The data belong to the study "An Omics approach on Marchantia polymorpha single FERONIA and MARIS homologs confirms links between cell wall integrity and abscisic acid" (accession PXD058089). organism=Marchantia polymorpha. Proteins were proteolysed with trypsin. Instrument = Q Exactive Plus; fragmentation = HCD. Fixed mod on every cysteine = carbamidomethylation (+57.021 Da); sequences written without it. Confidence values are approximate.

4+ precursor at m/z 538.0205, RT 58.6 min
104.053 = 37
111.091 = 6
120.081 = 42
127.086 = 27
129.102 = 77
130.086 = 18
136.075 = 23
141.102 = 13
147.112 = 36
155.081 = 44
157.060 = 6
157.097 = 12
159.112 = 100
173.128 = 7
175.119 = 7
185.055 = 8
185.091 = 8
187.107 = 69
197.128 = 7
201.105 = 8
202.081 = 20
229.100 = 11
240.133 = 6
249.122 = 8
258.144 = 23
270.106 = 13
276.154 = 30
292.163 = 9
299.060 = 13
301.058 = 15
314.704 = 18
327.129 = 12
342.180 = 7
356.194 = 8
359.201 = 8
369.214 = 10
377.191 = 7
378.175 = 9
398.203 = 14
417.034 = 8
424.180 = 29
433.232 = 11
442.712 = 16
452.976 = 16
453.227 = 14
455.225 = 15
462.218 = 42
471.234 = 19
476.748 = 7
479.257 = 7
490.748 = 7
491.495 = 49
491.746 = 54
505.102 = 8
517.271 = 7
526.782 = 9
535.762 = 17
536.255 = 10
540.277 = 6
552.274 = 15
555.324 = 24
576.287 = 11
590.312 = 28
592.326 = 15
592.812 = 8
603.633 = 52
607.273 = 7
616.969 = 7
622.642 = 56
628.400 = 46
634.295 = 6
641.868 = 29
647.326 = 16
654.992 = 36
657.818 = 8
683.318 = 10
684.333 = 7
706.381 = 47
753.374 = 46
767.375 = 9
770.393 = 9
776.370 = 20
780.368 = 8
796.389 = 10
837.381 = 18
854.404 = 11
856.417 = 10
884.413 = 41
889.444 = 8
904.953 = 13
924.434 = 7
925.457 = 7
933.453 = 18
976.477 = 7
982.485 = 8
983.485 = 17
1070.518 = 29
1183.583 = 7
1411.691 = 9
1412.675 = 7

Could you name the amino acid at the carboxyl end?
Lysine (K)

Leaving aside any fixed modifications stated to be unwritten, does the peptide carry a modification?
No, none.

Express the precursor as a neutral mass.
2148.053 Da, from (m/z − 1.00728) × 4.

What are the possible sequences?
VSPGPGDKPMISVMYKGEEK
Match confidence: confident, 99%

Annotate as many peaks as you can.
mz,ion
104.053,Imm-M
127.086,int PG-CO
129.102,y1-H2O
130.086,y1-NH3
136.075,Imm-Y
147.112,y1
155.081,int PG
157.097,int SP-CO
159.112,a2
185.091,int SP
187.107,b2
201.105,int PM-CO
229.100,int PM
258.144,y2-H2O
270.106,int PGD
276.154,y2
292.163,int YK
327.129,int GPGD
377.191,y6++
398.203,int PGDK
424.180,int PGPGD
442.712,y7++
462.218,y4
471.234,y12+++
491.495,y18++++
491.746,y18++++ 13C
535.762,y9++
540.277,b11++
552.274,y14+++
590.312,y5
603.633,y16+++
622.642,y17+++
654.992,y18+++
657.818,y11++
753.374,y6
770.393,y13++
856.417,y15++
884.413,y7
904.953,y16++
933.453,y17++
983.485,y8
1070.518,y9
1183.583,y10
1411.691,y12